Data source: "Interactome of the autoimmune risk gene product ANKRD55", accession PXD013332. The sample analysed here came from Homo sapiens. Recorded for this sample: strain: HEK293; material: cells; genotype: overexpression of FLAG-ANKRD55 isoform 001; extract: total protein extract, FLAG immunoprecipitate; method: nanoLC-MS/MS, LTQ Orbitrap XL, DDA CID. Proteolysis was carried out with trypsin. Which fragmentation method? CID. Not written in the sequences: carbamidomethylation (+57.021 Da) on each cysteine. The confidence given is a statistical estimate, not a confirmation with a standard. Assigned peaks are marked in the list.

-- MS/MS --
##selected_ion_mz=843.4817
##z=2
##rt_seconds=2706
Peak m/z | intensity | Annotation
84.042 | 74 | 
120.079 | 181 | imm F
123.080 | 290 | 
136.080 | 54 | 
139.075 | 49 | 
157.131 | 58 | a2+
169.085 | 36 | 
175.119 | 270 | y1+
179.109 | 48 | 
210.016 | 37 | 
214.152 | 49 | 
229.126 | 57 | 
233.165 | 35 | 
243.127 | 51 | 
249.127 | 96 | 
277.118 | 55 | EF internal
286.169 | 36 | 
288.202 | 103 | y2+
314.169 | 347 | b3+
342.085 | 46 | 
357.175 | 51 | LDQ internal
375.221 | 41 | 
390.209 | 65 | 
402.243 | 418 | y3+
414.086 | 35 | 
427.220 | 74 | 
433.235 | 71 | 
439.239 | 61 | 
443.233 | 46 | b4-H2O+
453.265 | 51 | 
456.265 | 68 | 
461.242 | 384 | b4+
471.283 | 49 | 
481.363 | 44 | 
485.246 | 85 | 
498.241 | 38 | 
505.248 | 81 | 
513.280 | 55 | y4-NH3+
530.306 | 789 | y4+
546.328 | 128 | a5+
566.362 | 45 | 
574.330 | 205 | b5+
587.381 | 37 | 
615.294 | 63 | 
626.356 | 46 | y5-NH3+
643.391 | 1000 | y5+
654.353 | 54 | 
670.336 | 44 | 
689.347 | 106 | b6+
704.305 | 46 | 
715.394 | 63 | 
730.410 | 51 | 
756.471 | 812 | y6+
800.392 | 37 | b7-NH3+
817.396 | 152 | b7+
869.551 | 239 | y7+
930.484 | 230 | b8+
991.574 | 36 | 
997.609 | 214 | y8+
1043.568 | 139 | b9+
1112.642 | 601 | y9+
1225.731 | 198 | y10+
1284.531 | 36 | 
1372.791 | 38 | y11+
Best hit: ALEFLDQLLLQNIR (prob. 99%)
Mods: none
Elemental formula: C77H128N20O22
Calculated monoisotopic mass: 1684.9512 Da
Precursor mass error: -1.4 ppm
Cleavages seen: 11 of 13
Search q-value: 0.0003
Observed mass: 1684.949 Da